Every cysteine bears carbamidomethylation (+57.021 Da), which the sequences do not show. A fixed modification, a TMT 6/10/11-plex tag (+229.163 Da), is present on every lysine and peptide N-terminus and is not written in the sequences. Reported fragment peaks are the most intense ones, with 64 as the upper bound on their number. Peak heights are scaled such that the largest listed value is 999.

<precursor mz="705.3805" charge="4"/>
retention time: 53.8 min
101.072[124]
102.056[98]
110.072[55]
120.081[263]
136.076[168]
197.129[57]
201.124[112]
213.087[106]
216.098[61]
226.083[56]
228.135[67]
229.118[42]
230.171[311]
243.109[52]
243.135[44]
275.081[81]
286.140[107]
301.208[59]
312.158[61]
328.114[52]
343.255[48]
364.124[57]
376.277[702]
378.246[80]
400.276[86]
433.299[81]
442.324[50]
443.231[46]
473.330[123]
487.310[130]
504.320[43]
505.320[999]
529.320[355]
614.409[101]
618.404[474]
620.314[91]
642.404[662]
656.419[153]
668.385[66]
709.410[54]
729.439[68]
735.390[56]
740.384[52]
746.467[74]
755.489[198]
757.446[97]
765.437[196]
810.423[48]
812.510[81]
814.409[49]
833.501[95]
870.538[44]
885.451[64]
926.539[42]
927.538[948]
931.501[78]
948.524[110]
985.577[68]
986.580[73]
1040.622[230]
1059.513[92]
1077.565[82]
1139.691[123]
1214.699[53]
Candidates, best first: {"AVELLGDIVQNCSLEDSQIEK": "99%"}
Modified residues: only the fixed ones
Molecular formula: C115[13C]8H206N28[15N]2O42S
Precursor mass error: +3.3 ppm
Protein: Cytochrome b-c1 complex subunit 1, mitochondrial (UQCRC1, P31930)
Position in protein: 143-163
Taxon: Homo sapiens
Peaks accounted for:
101.072 → imm(Q)
102.056 → imm(E)
201.124 → internal-SL
216.098 → internal-SQ
228.135 → internal-VQ
229.118 → internal-VE
230.171 → tag ion
243.109 → internal-QN
243.135 → internal-EL
275.081 → internal-NC
286.140 → internal-LGD
301.208 → b1+
376.277 → y1+
400.276 → b2+
487.310 → y2-H2O+
505.320 → y2+
529.320 → b3+
614.409 → a4+
618.404 → y3+
642.404 → b4+
729.439 → y4-NH3+
746.467 → y4+
755.489 → b5+
812.510 → b6+
833.501 → y5+
927.538 → b7+
931.501 → y6-NH3+
948.524 → y6+
1040.622 → b8+
1077.565 → y7+
1139.691 → b9+

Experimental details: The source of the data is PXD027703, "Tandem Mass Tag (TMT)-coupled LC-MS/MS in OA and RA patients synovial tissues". The sample originates from Homo sapiens. Conditions of this sample: run type: fraction series; material: synovial tissue; mixed groups: rheumatoid arthritis pools and osteoarthritis pools; extract: high pH reversed-phase peptide fraction. Proteins were cut into peptides with trypsin. Acquired on Q Exactive with HCD.